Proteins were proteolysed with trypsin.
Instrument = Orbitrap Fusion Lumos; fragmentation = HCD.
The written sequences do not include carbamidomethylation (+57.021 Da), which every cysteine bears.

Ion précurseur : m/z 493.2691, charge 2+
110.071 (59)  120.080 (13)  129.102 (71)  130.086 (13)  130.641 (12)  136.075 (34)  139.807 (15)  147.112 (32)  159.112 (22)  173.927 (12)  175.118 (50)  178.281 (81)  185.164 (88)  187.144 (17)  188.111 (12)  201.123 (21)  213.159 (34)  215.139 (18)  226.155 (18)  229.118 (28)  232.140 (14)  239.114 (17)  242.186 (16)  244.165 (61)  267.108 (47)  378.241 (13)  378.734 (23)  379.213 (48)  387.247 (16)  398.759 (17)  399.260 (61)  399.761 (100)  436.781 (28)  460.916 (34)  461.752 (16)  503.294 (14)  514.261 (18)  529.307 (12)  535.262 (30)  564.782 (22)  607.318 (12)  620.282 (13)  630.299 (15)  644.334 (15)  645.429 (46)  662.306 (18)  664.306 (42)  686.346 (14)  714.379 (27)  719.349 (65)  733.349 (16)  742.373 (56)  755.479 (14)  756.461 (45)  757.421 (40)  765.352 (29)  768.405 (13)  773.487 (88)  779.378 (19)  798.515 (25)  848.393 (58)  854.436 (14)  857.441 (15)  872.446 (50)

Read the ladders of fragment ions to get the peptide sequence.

The precursor has m/z 493.2691 and charge 2+, which gives a neutral mass of 984.524 Da.

From a start of water plus a proton (19.018), the y ions read from the C-terminal end:
y1 147.112: +128.094 = K
y2 244.165: +97.053 = P
y4 529.307: +285.142 = a gap that may be E + R, or V + W (this step gives no order)
y5 644.334: +115.027 = D
y6 757.421: +113.087 = L/I
y7 872.446: +115.025 = D
From the final y ion to the full peptide (MH+): 113.08 = L/I

b series read N-terminus first; origin at a proton (1.007):
b2 229.118: +228.111 = a gap that may be D + L/I, or E + V, or M + P (this step gives no order)
b 742.373: +513.255 = residues not identified by this step
From the last b ion up to MH+ less water: 225.15 = a gap that may be K + P (this step gives no order)

Result: LDLD{285.142}PK, incomplete where a mass is shown. L = Leu or Ile.

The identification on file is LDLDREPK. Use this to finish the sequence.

RE weighs 285.144, for the gap of 285.142.
Whole peptide: calculated 984.524 Da, measured 984.524.

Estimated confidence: 0.99
Assigned peaks: y1-H2O at 129.102; y2 at 244.165; b6 at 742.373; y7 at 872.446; y6++ at 379.213; y6 at 757.421; y1 at 147.112; b2 at 229.118; a6 at 714.379; a2 at 201.123; y2-H2O at 226.155; y5 at 644.334; y7-H2O at 854.436; y1-NH3 at 130.086; y4 at 529.307